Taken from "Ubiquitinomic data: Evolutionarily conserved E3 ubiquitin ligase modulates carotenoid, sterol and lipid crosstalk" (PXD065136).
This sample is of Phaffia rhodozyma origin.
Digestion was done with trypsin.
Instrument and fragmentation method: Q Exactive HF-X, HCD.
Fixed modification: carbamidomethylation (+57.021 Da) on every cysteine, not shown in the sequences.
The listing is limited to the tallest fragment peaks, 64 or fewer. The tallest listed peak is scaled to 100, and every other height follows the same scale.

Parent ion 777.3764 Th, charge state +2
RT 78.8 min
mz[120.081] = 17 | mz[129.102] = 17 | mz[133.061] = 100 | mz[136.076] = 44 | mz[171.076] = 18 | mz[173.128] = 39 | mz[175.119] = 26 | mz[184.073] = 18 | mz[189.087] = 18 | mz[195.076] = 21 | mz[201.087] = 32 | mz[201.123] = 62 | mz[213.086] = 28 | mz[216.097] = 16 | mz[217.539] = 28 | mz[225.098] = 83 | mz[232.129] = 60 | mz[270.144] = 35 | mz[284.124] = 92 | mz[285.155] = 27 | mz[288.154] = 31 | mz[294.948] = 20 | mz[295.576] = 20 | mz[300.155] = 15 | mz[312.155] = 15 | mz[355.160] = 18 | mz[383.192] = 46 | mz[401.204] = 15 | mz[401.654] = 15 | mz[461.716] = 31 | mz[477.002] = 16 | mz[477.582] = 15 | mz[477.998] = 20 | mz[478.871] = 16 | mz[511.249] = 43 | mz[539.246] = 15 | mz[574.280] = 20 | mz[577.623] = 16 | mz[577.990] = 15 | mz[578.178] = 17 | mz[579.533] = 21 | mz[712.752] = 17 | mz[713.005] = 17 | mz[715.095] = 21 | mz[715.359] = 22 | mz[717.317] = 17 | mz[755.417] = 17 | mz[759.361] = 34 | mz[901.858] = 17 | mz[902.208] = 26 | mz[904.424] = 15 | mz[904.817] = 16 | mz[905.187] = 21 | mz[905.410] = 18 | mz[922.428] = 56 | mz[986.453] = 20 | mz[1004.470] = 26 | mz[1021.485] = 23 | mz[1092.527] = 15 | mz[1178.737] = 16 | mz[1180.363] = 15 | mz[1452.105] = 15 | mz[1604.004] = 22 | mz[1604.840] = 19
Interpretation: TSVTNAANYVAETVN
P(correct): 99%
Elemental formula: C65H104N18O26 | Monoisotopic mass: 1552.7369 Da | Error: +0.9 ppm | Share of listed intensity explained: 32% | Protein's organism: Phaffia rhodozyma | Precursor neutral mass: 1552.738 Da | Specificity: one end was not made by the enzyme | Order taken from the database: T1-S2, T4-A6, A7-N8, E12-T13
Peak labels: 133.061 is y1 | 136.076 is imm(Y) | 171.076 is b2-H2O | 189.087 is b2 | 232.129 is y2 | 270.144 is b3-H2O | 288.154 is b3 | 300.155 is internal VAE | 401.204 is internal VAET | 574.280 is b6 | 759.361 is b8 | 904.424 is b9-H2O | 905.410 is b9-NH3 | 922.428 is b9 | 1004.470 is b10-NH3 | 1021.485 is b10 | 1092.527 is b11